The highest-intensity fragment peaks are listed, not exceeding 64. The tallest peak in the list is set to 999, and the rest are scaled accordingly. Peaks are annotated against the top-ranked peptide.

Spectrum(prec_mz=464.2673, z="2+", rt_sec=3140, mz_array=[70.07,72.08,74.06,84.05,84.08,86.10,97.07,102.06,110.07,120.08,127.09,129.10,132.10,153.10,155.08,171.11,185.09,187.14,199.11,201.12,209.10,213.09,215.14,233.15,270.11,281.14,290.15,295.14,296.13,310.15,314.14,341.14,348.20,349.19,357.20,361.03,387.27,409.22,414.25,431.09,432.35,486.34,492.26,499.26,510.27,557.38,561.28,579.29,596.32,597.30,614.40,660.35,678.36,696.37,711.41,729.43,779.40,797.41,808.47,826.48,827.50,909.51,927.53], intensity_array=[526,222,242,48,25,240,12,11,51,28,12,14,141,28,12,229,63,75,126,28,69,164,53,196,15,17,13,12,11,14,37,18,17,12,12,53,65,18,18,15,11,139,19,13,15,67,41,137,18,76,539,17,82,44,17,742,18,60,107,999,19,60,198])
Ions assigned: 70.07 imm(P); 72.08 imm(V); 74.06 a1; 86.10 imm(L/I); 132.10 y1; 171.11 a2; 185.09 internal-PD-CO; 199.11 b2; 213.09 internal-PD; 270.11 internal-PDG; 296.13 b3-H2O; 314.14 b3; 341.14 internal-PDGA; 349.19 b7^2; 387.27 y3; 486.34 y4; 557.38 y5; 596.32 internal-PDGAVR; 614.40 y6; 711.41 y7-H2O; 729.43 y7; 779.40 b8-NH3; 808.47 y8-H2O; 826.48 y8; 927.53 precursor
Suggested sequence: TPDGAVRVL - very high
Modified residues: none
Monoisotopic mass: 926.5185 Da
Error: +1.6 ppm
Cleavages seen: 8 of 8
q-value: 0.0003
Organism: Homo sapiens
Observed mass: 926.520 Da
Order taken from the database: none

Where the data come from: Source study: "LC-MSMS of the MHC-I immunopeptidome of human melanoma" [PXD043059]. In terms of species, the sample is from Homo sapiens. Sample conditions: extract: MHC class I immunoprecipitated peptides. The workflow contained no protease digestion step. Spectra from orbitrap.